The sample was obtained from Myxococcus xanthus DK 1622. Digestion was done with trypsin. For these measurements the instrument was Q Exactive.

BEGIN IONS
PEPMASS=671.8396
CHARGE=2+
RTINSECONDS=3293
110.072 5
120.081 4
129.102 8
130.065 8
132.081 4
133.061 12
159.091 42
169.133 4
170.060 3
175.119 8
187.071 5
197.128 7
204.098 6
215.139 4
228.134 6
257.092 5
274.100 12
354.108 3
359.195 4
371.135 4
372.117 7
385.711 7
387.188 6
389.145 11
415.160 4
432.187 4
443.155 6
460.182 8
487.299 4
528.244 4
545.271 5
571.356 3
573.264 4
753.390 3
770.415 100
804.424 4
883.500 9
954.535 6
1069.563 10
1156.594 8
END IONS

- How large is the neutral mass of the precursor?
  That works out to 1341.665 Da: (m/z − 1.00728) × 2.

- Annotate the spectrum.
  - 175.119: y1
- 487.299: y4
- 770.415: y7
- 385.711: y7++
- 883.500: y8
- 954.535: y9
- 1069.563: y10
- 1156.594: y11
- 389.145: b3
- 460.182: b4
- 573.264: b5
- 753.390: y7-NH3
- 371.135: b3-H2O
- 432.187: a4
- 545.271: a5
- 187.071: int DA
- 387.188: int SDAL
- 159.091: Imm-W

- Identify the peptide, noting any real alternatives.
  WSDALPGEQLAR (prob. 99%)

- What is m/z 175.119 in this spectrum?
  The identity of the m/z 175.119 peak is y1: the last residue (R), charge 1+.

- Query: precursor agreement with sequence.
  Error -2.3 ppm vs. calculated m/z 671.8411.